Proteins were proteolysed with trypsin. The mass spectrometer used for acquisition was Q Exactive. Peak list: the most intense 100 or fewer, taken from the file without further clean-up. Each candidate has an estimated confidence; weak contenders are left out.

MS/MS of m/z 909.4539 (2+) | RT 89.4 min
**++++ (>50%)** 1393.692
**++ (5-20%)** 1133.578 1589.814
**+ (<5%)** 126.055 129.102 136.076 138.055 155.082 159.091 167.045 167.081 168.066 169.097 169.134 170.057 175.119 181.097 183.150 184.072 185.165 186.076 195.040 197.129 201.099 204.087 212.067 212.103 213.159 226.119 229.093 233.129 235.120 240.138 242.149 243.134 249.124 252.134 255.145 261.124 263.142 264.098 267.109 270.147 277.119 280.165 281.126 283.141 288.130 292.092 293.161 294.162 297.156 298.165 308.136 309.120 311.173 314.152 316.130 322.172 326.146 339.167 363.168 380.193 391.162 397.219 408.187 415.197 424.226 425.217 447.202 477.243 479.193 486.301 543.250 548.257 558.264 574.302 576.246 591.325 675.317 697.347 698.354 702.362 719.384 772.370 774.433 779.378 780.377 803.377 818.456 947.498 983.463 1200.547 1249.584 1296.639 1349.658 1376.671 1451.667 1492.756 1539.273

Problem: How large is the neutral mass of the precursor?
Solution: 1816.893 Da, where the mass equals 2 times (m/z − 1.00728).

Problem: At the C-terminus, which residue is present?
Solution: Arginine, i.e. R.

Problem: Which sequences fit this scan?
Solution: NNPVPYWEVQPATFR
Conf.: 99%

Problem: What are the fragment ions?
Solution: y11 (1393.692), y9 (1133.578), y13 (1589.814), y10 (1296.639), y8 (947.498), y7 (818.456), y12 (1492.756), y5 (591.325), b3 (326.146), y11-NH3 (1376.671), y6 (719.384), b2 (229.093), internal PYWE (576.246), internal PYWEV (675.317), internal PYWEVQ (803.377), a4 (397.219), b3-NH3 (309.120), internal PV-CO (169.134), b4-NH3 (408.187), y5-NH3 (574.302), internal PYW (447.202), b2-NH3 (212.067), y6-NH3 (702.362), internal PY (261.124), y11++ (697.347), b4 (425.217), internal PY-CO (233.129), internal WE (316.130), internal PVPYWE (772.370), internal NPV (311.173), internal PV (197.129), internal QPA (297.156), internal QP (226.119), internal WEV (415.197), internal YWE (479.193), y1 (175.119), y4-NH3 (477.243), imm Y (136.076), imm W (159.091), b3-H2O (308.136), a2 (201.099), internal NP (212.103), internal PAT-H2O (252.134), internal PA (169.097), internal TF (249.124), internal PAT (270.147)